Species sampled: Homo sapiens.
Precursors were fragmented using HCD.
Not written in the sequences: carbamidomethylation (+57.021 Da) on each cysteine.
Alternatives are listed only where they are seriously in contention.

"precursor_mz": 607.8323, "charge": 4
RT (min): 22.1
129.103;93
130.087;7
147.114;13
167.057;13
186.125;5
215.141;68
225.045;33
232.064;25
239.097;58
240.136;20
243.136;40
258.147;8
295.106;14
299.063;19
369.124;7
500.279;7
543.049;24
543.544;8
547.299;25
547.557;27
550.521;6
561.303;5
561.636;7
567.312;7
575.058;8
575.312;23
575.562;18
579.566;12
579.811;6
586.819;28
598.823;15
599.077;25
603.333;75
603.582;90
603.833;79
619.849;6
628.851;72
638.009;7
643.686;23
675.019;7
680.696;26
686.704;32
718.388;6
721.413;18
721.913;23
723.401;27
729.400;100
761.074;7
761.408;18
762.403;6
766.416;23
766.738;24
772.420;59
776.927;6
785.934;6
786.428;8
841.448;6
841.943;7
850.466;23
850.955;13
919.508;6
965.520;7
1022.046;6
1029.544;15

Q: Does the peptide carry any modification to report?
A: Modifications to report: none.

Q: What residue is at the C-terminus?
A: Lysine, written K.

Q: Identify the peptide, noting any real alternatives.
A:
#1 LEKETKEEGKPLQQEKEKEK (99%)

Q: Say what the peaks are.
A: y1-H2O at 129.103 | y1-NH3 at 130.087 | y1 at 147.114 | int. GK at 186.125 | a2 at 215.141 | b2 at 243.136 | y2-H2O at 258.147 | b4 at 500.279 | y18++++ at 547.299 | y14+++ at 567.312 | y19++++ at 579.566 | y19++++ iso1 at 579.811 | b10++ at 586.819 | precursor-H2O++++ at 603.333 | precursor-NH3++++ at 603.582 | precursor-NH3++++ iso1 at 603.833 | y10-H2O++ at 619.849 | y10++ at 628.851 | y16+++ at 643.686 | y17+++ at 686.704 | b18+++ at 718.388 | y12++ at 721.413 | y12++ iso1 at 721.913 | y18+++ at 729.400 | b19+++ at 761.408 | y19+++ at 772.420 | y13-H2O++ at 776.927 | y13++ at 785.934 | y14-H2O++ at 841.448 | y14-NH3++ at 841.943 | y14++ at 850.466 | y17++ at 1029.544